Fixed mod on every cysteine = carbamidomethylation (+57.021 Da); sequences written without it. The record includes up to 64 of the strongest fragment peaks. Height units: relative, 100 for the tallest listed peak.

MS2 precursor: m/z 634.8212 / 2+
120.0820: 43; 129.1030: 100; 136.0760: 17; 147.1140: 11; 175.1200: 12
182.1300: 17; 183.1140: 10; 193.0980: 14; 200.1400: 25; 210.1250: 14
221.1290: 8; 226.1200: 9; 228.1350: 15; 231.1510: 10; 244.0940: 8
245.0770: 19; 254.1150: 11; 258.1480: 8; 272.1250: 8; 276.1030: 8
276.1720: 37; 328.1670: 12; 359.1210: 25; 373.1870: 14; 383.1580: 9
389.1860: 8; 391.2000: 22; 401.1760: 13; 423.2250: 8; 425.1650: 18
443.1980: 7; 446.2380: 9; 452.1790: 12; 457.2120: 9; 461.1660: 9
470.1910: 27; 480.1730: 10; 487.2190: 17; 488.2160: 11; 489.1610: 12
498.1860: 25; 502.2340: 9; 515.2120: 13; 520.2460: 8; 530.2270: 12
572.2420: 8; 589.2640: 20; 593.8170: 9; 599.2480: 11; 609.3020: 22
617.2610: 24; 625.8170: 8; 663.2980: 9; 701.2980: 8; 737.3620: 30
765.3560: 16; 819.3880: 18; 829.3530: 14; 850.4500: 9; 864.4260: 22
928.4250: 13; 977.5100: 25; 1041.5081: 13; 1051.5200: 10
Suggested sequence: QVIVQM[Oxidation]EYSR
Certainty: 90%
Theoretical neutral mass: 1267.6231 Da
Intensity explained: 20%
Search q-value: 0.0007
Peak identities: y(1) (175.1200); y(5) (701.2980); y(6) (829.3530); y(7) (928.4250); y(8) (1041.5081); b(2) (228.1350); y(6)-CH4SO (765.3560); y(7)-CH4SO (864.4260); y(8)-CH4SO (977.5100); b(2)-H2O (210.1250); a(2) (200.1400); prec-H2O++ (625.8170); immonium Y (136.0760)

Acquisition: Sample species: Arabidopsis thaliana. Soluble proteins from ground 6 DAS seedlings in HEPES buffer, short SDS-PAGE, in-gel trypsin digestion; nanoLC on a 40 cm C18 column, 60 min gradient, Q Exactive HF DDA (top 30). Conditions of this sample: strain: Col-0; genotype: wild type; material: seedlings (cotyledons); treatment: lincomycin; time: 6 days after sowing; extract: soluble protein fraction. Digestion protease: trypsin.